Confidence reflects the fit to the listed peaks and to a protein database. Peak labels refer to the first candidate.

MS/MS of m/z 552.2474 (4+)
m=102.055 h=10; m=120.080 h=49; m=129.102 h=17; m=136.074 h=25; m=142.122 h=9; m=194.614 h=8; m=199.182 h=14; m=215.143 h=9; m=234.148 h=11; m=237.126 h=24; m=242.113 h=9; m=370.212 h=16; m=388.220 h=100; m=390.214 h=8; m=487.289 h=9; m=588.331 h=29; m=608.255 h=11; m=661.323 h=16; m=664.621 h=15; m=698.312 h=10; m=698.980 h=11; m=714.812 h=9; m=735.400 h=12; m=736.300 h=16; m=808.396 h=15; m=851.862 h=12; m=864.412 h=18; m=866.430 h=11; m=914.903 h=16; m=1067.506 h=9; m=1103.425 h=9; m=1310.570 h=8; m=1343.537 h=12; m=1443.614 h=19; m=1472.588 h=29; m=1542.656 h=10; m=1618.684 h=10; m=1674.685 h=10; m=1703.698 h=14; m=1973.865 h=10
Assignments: 102.055 E immonium | 120.080 F immonium | 129.102 y1-H2O+ | 136.074 Y immonium | 194.614 y4++ | 215.143 b2+ | 234.148 y2+ | 242.113 internal PGS | 370.212 y4-H2O+ | 388.220 y4+ | 487.289 y5+ | 588.331 y6+ | 735.400 y7+ | 914.903 y18++ | 1618.684 b15+ | 1973.865 y19-H2O+
ID: ITYGETGGNSPVQEFTVPGSK with a calcium ion in place of two protons (+37.947 Da) (unlocalised)
Match confidence: uncertain, 40%
Next best: n/a

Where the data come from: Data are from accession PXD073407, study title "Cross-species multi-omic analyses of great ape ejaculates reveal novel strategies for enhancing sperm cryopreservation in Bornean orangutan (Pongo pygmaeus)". Species in the dataset: Pan troglodytes and Pongo pygmaeus. Sample conditions: material: seminal plasma. The proteins underwent trypsin digestion. Instrument of acquisition: Orbitrap Fusion.